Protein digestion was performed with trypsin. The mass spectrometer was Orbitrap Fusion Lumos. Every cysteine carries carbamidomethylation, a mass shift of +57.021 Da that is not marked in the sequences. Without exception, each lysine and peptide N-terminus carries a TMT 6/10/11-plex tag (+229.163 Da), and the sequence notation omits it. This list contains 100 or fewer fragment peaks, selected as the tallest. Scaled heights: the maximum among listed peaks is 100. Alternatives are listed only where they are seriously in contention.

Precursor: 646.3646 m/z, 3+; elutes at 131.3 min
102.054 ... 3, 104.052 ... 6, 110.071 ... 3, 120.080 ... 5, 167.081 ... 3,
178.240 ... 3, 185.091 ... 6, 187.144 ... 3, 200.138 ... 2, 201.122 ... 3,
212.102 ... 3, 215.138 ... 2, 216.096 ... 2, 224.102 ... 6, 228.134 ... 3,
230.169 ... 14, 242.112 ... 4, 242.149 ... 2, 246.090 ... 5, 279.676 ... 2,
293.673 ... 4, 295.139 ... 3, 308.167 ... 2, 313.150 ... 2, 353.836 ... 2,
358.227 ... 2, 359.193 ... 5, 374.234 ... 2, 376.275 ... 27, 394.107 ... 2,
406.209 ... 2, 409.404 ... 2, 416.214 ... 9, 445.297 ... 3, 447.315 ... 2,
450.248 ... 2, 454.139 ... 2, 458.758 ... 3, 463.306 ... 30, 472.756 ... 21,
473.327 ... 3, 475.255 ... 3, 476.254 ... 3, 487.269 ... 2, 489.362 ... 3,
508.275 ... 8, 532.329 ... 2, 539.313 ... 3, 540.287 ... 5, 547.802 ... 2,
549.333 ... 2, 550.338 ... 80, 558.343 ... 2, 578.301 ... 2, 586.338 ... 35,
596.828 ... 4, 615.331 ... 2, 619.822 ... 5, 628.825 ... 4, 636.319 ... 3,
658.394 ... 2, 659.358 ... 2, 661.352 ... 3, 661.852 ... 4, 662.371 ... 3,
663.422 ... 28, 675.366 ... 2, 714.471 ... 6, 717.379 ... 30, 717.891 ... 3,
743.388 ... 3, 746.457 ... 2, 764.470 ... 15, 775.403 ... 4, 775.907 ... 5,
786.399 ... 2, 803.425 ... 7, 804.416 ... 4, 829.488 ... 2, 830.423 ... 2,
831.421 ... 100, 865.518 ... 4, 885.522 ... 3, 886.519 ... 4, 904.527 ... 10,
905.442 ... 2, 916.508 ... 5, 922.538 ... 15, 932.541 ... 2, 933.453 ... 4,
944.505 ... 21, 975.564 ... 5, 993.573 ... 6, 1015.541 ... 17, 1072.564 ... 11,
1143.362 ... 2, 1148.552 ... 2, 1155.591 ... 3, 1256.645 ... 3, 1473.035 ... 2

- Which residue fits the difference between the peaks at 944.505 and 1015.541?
  For a gap of 71.036, the match is alanine (A), with residue mass 71.037.

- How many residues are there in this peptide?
  Its length is 14 residues.

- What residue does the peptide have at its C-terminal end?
  Lysine, i.e. K.

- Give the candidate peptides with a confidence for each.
  1) QDLMNIAGTTLSSK: 99%

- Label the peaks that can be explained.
  b5 at 831.421; y3 at 550.338; b3 at 586.338; b4 at 717.379; y2 at 463.306; y4 at 663.422; y1 at 376.275; b6 at 944.505; b7 at 1015.541; y5 at 764.470; y7 at 922.538; whole tag at 230.169; b8 at 1072.564; y7-H2O at 904.527; a5 at 803.425; y8 at 993.573; M immonium at 104.052; a6 at 916.508; y8-H2O at 975.564; int MN at 246.090; y6 at 865.518; int TL-CO at 187.144; int LS at 201.122; b10-H2O at 1256.645; int NI at 228.134; y2-H2O at 445.297; b9-H2O at 1155.591; int NI-CO at 200.138; a3 at 558.343; y3-H2O at 532.329; y5-H2O at 746.457; int TL at 215.138; b1 at 358.227; int IAG at 242.149